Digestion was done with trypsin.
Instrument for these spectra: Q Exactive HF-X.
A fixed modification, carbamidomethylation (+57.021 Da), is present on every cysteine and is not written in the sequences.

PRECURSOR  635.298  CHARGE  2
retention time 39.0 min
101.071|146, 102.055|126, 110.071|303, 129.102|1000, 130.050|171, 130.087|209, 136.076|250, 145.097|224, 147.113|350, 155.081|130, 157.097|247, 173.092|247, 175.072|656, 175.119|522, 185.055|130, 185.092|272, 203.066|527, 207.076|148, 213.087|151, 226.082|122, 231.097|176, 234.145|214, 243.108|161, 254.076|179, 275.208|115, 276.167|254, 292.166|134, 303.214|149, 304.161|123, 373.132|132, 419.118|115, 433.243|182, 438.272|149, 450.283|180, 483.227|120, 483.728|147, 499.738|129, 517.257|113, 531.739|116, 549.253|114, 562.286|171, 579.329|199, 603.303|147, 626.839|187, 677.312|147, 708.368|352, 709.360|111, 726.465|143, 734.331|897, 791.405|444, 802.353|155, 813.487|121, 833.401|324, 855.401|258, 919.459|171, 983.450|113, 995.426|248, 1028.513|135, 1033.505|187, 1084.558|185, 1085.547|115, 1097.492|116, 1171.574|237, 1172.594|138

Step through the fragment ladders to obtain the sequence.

The precursor ion (m/z 635.298, charge 2+) has a neutral mass of 1268.581 Da.

y series | from C-terminus | start H2O + H+ (19.018):
y1 175.119: +156.101 = R
y2 303.214: +128.095 = K
y3 450.283: +147.069 = F
y4 579.329: +129.046 = E
y5 708.368: +129.039 = E
y6 855.401: +147.033 = M(+15.99)
y7 983.450: +128.049 = Q
y8 1097.492: +114.042 = N
Going from the last y ion to the whole peptide (MH+): 172.10 = a gap that fits A + T (order open)

Reading, N- to C-terminus: [172.10 Da]NQM[Oxidation]EEFKR (unresolved stretches are given as masses).

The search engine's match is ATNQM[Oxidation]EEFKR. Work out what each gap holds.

AT accounts for the 172.10 gap (calc. 172.085).
Peptide mass: 1268.582 Da (calculated).

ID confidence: almost certain
Fragment annotation: imm. Q (101.071), imm. E (102.055), a2+ (145.097), b2-H2O+ (155.081), b2+ (173.092), y1+ (175.119), y2+ (303.214), y3+ (450.283), y7-H2O++ (483.227), y7-NH3++ (483.728), y8-CH4SO++ (517.257), y8++ (549.253), y4+ (579.329), precursor-CH4SO++ (603.303), y5+ (708.368), y6-CH4SO+ (791.405), y6+ (855.401), y7-CH4SO+ (919.459), y7+ (983.450), y8-CH4SO+ (1033.505), y8+ (1097.492)